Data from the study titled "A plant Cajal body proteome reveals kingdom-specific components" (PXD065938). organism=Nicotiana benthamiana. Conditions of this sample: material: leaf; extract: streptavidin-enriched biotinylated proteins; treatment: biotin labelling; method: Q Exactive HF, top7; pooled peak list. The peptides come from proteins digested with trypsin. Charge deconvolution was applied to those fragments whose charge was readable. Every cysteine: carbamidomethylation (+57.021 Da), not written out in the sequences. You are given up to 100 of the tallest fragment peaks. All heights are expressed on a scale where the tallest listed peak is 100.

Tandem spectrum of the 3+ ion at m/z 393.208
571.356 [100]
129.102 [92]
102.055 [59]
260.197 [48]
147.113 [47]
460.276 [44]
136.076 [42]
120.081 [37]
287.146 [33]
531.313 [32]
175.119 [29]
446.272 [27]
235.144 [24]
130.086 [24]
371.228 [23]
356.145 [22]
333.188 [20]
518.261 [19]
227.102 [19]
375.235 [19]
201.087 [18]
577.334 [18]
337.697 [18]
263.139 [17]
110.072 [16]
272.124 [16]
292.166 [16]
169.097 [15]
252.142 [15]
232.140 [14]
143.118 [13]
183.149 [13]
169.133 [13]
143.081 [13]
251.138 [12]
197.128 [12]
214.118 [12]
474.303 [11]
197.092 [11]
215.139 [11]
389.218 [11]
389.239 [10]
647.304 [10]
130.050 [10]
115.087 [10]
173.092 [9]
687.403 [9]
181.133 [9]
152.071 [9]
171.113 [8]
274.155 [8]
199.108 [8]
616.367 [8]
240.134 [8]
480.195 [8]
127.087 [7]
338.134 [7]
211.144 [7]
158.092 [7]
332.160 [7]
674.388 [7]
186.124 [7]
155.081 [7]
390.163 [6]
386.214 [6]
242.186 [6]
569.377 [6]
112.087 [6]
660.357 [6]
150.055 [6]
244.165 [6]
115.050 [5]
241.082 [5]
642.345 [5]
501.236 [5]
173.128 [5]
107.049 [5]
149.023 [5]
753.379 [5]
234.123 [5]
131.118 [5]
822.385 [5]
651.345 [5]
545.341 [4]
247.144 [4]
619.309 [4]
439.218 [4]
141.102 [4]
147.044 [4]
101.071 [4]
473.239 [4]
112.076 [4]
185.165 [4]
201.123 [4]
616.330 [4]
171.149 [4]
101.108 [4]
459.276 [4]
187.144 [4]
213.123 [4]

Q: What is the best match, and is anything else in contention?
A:
  KYPEEAAELK (confidence 0.99)

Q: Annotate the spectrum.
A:
mz,ion
101.108,a1
102.055,Imm-E
129.102,y1-H2O
130.086,y1-NH3
136.076,Imm-Y
147.113,y1
242.186,y2-H2O
260.197,y2
272.124,internal-EAA
274.155,b2-H2O
292.166,b2
338.134,internal-PEE-H2O
356.145,internal-PEE
371.228,y3-H2O
389.218,b3
389.239,y3
390.163,internal-YPE
460.276,y4
501.236,b4-NH3
518.261,b4
531.313,y5
619.309,a5
642.345,y6-H2O
647.304,b5
660.357,y6